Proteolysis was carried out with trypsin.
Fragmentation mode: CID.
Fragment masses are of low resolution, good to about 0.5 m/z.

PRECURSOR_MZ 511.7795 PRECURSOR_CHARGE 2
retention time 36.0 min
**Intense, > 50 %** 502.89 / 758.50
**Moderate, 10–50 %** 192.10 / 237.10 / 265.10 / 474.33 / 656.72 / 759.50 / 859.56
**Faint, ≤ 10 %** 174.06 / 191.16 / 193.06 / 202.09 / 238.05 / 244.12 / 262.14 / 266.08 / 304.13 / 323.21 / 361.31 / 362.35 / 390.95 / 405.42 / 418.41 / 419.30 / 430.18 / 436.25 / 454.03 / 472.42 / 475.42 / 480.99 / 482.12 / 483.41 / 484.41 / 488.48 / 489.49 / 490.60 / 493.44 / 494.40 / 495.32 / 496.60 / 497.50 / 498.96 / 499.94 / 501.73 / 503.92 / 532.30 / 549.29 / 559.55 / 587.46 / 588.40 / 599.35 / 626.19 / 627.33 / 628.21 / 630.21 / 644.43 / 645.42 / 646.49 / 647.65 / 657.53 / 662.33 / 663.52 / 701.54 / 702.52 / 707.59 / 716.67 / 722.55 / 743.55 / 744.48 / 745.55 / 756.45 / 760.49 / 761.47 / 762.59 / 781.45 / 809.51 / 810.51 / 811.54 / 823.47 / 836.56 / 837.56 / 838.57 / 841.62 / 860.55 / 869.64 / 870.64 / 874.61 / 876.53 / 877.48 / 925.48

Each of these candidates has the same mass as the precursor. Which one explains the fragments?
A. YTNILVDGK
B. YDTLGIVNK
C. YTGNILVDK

C, sequence YTGNILVDK.

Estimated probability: 99%
Interpreted peaks:
237.10 a2
262.14 y2
265.10 b2
361.31 y3
362.35 y3 13C
436.25 b4
474.33 y4
475.42 y4 13C
502.89 p-H2O 2+
532.30 b5-NH3
549.29 b5
587.46 y5
588.40 y5 13C
645.42 b6-NH3
646.49 b6-NH3 13C
662.33 b6
663.52 b6 13C
701.54 y6
702.52 y6 13C
743.55 b7-H2O
744.48 b7-NH3
745.55 b7-NH3 13C
758.50 y7
759.50 y7 13C
761.47 b7
762.59 b7 13C
859.56 y8
860.55 y8 13C
876.53 b8
877.48 b8 13C